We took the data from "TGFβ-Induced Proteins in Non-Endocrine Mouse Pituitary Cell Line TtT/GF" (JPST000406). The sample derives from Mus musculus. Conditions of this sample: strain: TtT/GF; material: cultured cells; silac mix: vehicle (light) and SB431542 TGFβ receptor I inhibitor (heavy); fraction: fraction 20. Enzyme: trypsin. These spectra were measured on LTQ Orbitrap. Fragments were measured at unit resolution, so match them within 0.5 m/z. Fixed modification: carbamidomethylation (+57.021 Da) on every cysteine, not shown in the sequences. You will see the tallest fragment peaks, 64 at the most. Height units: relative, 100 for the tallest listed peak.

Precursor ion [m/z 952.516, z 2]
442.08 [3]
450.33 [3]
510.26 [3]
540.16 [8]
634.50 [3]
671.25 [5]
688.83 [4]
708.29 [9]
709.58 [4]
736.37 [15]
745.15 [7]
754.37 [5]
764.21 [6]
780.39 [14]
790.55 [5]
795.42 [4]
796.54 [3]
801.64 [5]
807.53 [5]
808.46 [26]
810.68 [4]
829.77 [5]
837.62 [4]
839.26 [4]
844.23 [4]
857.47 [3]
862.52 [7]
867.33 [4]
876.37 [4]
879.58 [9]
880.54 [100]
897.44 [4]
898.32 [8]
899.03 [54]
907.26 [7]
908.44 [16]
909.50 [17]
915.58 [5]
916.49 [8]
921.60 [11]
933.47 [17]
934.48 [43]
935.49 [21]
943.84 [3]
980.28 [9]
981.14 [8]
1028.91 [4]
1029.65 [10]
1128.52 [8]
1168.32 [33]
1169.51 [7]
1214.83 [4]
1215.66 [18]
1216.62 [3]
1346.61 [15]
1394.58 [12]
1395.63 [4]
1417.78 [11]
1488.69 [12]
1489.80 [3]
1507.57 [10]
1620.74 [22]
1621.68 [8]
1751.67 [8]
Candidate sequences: {"SGTGIAAMSVMR(+6.02)PELIMK(+6.02)": "very high"}
Formula: C68[13C]12H142N22O24S3
Matched intensity: 49%
From protein: V-type proton ATPase 16 kDa proteolipid subunit c (Atp6v0c, P63082)
Residues: 37-54
Organism: Mus musculus
Measured neutral mass: 1903.017 Da
Order taken from the database: G4-I5, P13-E14
Peak assignments: 880.54: y16++ | 1168.32: b12 | 1620.74: b16 | 1215.66: y10 | 909.50: y17++ | 736.37: y6 | 1346.61: y11 | 1488.69: y13 | 1394.58: b14 | 1417.78: y12 | 1507.57: b15 | 1029.65: y8 | 1621.68: b16 13C | 540.16: b7-H2O | 1128.52: y9 | 1751.67: b17 | 898.32: y7 | 1169.51: b12 13C | 671.25: b8-H2O | 829.77: y15++ | 1395.63: b14 13C | 876.37: b17++ | 510.26: y4 | 1216.62: y10 13C | 857.47: b10-H2O